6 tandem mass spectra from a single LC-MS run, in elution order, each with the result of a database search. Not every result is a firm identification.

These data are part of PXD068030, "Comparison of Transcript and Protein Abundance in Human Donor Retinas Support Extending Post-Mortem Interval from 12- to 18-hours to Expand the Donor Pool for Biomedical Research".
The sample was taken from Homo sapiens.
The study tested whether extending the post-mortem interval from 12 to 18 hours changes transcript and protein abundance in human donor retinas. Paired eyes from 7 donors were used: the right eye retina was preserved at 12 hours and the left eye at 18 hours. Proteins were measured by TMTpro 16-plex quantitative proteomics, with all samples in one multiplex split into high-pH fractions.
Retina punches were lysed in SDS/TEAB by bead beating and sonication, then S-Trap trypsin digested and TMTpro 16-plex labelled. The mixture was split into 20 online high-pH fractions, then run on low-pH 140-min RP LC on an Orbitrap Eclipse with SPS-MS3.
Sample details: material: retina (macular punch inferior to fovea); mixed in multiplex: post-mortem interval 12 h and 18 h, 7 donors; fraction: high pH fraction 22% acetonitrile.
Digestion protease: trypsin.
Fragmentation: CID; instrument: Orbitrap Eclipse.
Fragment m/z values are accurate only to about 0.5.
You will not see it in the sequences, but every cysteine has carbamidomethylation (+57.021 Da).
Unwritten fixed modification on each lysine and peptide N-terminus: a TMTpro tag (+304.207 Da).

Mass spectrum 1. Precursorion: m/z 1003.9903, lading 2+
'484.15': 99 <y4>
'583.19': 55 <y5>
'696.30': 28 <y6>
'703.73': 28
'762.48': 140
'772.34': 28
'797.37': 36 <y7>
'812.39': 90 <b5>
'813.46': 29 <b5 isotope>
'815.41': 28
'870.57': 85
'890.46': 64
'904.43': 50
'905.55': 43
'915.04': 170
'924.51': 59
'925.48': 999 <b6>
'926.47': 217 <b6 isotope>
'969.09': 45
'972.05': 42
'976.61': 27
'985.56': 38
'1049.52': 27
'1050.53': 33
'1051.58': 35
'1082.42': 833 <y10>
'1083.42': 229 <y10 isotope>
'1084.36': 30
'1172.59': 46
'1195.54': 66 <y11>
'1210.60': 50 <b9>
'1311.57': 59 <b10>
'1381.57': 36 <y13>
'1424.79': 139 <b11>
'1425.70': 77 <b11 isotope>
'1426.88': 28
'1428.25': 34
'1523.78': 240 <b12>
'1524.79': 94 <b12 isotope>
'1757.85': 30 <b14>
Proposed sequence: SAYDALPSTTIVSM(+15.99)AC 0.99
From protein: Glycogen debranching enzyme (AGL, P35573)

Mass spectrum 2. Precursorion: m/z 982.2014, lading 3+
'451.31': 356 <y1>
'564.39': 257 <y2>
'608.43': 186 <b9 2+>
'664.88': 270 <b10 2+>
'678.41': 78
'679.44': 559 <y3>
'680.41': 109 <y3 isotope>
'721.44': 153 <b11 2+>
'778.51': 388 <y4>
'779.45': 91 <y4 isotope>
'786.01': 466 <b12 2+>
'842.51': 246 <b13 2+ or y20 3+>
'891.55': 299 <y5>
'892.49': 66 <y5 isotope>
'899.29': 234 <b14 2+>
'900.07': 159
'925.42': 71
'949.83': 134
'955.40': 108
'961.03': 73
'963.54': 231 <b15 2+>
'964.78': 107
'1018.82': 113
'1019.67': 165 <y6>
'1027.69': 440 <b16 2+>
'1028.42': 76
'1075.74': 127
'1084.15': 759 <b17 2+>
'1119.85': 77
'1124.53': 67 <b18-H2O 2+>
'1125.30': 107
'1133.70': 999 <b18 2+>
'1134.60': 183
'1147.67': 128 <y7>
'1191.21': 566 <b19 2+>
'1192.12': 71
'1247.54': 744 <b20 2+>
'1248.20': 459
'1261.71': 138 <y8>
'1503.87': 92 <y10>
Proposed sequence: N(+0.98)GGHETDAQILELNQQLVDLK 0.90
From protein: Microtubule-associated protein RP/EB family member 3 (MAPRE3, Q9UPY8)

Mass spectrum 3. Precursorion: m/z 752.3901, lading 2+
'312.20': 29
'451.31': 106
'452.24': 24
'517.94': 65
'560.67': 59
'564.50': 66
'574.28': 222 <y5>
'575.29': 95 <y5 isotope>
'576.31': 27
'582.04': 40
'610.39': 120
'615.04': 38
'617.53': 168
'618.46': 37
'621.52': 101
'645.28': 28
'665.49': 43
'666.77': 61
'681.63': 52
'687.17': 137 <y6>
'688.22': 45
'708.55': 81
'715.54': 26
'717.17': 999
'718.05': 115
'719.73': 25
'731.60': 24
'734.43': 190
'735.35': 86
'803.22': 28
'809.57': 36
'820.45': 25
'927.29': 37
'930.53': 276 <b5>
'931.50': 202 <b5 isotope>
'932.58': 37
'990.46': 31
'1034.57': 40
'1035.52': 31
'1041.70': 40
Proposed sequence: YGYEIPVDML 0.75

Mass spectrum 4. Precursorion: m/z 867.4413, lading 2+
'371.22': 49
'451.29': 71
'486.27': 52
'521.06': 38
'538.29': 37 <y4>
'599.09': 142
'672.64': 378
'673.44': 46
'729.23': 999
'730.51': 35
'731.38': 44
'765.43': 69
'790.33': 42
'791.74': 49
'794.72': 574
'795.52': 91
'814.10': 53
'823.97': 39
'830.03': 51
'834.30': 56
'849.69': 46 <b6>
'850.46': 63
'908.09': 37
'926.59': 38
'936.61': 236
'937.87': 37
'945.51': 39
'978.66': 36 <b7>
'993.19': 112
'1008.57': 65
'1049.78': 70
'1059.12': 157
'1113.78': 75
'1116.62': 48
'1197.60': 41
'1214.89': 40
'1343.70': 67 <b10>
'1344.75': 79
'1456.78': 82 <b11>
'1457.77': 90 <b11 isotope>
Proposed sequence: TATAAEEFAFLMQ 0.90
From protein: Retinol-binding protein 3 (RBP3, P10745)

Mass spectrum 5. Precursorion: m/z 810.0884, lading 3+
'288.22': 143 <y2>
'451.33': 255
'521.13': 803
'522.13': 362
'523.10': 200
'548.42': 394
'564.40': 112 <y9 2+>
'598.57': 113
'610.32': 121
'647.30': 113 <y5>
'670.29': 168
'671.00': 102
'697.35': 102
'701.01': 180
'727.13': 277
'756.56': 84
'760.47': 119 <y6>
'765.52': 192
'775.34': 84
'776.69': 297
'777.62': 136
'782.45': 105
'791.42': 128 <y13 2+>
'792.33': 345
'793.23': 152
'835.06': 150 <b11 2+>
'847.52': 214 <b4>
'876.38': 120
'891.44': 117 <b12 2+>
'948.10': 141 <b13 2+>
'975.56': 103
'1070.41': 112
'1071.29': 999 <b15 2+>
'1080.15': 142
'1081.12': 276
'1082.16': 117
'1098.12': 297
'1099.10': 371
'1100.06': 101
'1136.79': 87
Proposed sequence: QVWEPLQ(+0.98)DTEHLIMDLR 0.70

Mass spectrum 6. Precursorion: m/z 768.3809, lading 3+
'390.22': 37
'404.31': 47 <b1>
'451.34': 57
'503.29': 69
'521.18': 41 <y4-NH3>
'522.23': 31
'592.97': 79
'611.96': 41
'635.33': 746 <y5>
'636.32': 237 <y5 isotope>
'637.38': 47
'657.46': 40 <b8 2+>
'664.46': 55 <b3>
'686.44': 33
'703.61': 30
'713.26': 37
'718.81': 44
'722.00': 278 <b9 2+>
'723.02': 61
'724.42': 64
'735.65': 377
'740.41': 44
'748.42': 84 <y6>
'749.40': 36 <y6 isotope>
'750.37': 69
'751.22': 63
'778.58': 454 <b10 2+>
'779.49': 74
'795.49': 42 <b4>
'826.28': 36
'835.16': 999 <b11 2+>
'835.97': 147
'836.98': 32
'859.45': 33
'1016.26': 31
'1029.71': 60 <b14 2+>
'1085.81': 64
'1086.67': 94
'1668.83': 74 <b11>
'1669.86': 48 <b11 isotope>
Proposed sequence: VFIMDNCEELIPEYLN 0.90
From protein: Heat shock protein HSP 90-alpha (HSP90AA1, P07900)